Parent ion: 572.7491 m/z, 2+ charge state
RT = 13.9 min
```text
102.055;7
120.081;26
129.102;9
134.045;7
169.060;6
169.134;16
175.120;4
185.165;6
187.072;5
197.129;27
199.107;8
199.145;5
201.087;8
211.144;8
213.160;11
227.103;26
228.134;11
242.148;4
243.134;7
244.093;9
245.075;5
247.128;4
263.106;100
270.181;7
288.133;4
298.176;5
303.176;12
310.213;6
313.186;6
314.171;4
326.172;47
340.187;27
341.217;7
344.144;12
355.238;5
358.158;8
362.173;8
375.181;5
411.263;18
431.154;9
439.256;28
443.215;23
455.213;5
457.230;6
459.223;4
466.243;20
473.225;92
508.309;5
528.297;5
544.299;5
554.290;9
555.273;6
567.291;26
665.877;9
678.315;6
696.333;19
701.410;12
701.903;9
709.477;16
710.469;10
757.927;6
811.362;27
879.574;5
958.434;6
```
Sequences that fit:
* EGFDETYGAR (confidence 99%)
Elemental formula: C49H69N13O19
Calculated mass: 1143.4833 Da
Intensity explained: 19%
Bonds covered: 7 of 9
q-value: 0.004
Neutral mass: 1143.484 Da
Stretches of unproven order: E1-G2, G8-A9
Assignments:
```text
102.055;7 "a1"
120.081;26 "immonium F"
129.102;9 "unassigned"
134.045;7 "unassigned"
169.060;6 "b2-18"
169.134;16 "unassigned"
175.120;4 "y1"
185.165;6 "unassigned"
187.072;5 "b2"
197.129;27 "unassigned"
199.107;8 "unassigned"
199.145;5 "unassigned"
201.087;8 "unassigned"
211.144;8 "unassigned"
213.160;11 "unassigned"
227.103;26 "unassigned"
228.134;11 "unassigned"
242.148;4 "unassigned"
243.134;7 "unassigned"
244.093;9 "unassigned"
245.075;5 "unassigned"
247.128;4 "unassigned"
263.106;100 "unassigned"
270.181;7 "unassigned"
288.133;4 "unassigned"
298.176;5 "unassigned"
303.176;12 "y3"
310.213;6 "unassigned"
313.186;6 "unassigned"
314.171;4 "unassigned"
326.172;47 "unassigned"
340.187;27 "unassigned"
341.217;7 "unassigned"
344.144;12 "unassigned"
355.238;5 "unassigned"
358.158;8 "unassigned"
362.173;8 "unassigned"
375.181;5 "unassigned"
411.263;18 "unassigned"
431.154;9 "b4-18"
439.256;28 "unassigned"
443.215;23 "unassigned"
455.213;5 "unassigned"
457.230;6 "unassigned"
459.223;4 "unassigned"
466.243;20 "y4"
473.225;92 "unassigned"
508.309;5 "unassigned"
528.297;5 "unassigned"
544.299;5 "unassigned"
554.290;9 "unassigned"
555.273;6 "unassigned"
567.291;26 "y5"
665.877;9 "unassigned"
678.315;6 "unassigned"
696.333;19 "y6"
701.410;12 "unassigned"
701.903;9 "unassigned"
709.477;16 "unassigned"
710.469;10 "unassigned"
757.927;6 "unassigned"
811.362;27 "y7"
879.574;5 "unassigned"
958.434;6 "y8"
```

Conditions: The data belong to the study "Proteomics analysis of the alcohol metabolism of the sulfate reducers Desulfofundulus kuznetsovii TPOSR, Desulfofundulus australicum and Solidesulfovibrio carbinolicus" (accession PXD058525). Experimental condition: organism: Desulfofundulus kuznetsovii; strain: TPOSR; material: cells; genotype: wild type; treatment: electron donor: lactate (control); dose: 20 mM; time: mid-exponential phase; setting: 55 °C. Proteolytic enzyme: trypsin. Fragment spectra were generated by HCD and measured on Orbitrap Exploris 480.